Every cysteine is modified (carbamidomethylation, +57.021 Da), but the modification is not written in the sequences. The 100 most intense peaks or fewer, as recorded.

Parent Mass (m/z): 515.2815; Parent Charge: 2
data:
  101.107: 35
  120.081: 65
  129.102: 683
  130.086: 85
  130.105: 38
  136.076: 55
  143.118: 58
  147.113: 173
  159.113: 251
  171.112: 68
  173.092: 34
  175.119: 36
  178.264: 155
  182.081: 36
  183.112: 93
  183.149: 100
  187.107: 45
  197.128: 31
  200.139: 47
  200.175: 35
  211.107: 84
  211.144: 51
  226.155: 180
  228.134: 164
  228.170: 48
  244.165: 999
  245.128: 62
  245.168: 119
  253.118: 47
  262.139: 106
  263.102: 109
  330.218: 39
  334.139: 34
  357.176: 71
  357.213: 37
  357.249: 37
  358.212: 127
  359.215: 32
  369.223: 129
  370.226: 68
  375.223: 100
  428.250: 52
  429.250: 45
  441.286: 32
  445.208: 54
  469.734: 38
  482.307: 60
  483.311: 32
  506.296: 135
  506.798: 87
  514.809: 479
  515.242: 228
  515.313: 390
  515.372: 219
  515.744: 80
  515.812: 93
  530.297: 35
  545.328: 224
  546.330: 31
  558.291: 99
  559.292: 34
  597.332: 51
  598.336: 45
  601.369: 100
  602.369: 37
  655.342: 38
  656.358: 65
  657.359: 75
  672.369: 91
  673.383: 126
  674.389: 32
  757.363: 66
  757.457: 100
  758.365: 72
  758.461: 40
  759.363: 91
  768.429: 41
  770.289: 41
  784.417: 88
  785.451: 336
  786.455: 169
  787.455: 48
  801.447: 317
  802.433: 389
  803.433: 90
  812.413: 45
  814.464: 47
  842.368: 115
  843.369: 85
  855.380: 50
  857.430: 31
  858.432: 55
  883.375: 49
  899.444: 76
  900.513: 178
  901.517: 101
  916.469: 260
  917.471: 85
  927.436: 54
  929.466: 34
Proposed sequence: LNEQGLLDK
Est. probability: 0.99
Modifications: none
Elemental formula: C44H76N12O16
Share of listed intensity explained: 29%
Bond coverage: 7 of 8
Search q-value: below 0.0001
Neutral mass: 1028.548 Da
Order not fixed by the main ion series: G5-L6
Marked peaks: 101.107 [imm(K)], 129.102 [y1-18], 130.086 [y1-17], 130.105 [y1-18 isotope], 147.113 [y1], 200.139 [a2], 211.107 [b2-17], 228.134 [b2], 262.139 [y2], 357.176 [b3], 357.213 [y3-18], 375.223 [y3], 545.328 [y5], 546.330 [y5 isotope], 655.342 [b6], 656.358 [y6-17], 673.383 [y6], 674.389 [y6 isotope], 768.429 [b7], 784.417 [y7-18], 802.433 [y7], 803.433 [y7 isotope], 899.444 [y8-17], 916.469 [y8], 917.471 [y8 isotope]
Another precursor seems to contribute: KVEAPFIPK, charge 2, m/z 514.81; its peaks: 228.170 [b2], 244.165 [y2], 357.249 [y3], 428.250 [b4], 601.369 [y5], 672.369 [b6], 785.451 [b7], 801.447 [y7], 900.513 [y8]

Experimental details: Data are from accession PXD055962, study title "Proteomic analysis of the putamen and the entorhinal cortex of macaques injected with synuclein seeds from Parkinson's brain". Sample details: organism: Papio (baboon). Digestion: trypsin. The instrument was Orbitrap Fusion Lumos, and the fragmentation method was HCD.